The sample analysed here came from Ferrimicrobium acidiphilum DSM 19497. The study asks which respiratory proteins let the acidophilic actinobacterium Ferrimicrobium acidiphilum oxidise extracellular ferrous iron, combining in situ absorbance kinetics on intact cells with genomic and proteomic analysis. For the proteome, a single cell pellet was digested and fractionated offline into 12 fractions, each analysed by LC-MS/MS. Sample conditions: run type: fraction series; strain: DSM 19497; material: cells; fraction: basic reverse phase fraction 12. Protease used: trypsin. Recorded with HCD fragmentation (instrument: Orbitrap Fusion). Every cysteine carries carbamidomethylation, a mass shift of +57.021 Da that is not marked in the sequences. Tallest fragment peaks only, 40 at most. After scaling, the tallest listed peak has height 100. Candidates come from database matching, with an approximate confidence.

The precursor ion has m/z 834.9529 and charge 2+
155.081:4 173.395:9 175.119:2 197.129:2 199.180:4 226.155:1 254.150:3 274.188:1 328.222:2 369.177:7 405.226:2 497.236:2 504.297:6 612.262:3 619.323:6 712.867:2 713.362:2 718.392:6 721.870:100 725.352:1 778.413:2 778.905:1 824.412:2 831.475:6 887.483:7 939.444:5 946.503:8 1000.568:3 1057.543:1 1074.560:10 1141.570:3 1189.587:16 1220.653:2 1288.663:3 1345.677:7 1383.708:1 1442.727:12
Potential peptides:
1) LLPGVDQDLVDVMVR, 99%
Molecular formula: C73H125N19O23S; Monoisotopic mass: 1667.8916 Da; Error: -0.2 ppm; From protein: Dihydrolipoyl dehydrogenase (lpdG, A0A0D8FY79); Taxon: Ferrimicrobium acidiphilum; Stretches of unproven order: none
Fragment annotation: 721.870: y13^2; 1189.587: y10; 1442.727: y13; 1074.560: y9; 946.503: y8; 1345.677: y12; 369.177: int. PGVD; 831.475: y7; 718.392: y6; 504.297: y4; 619.323: y5; 199.180: a2; 155.081: int. PG; 612.262: int. PGVDQD; 254.150: int. PGV; 1288.663: y11; 778.413: y14^2; 713.362: y13-NH3^2; 712.867: y13-H2O^2; 405.226: y3; 175.119: y1; 497.236: int. PGVDQ; 1057.543: y9-NH3; 274.188: y2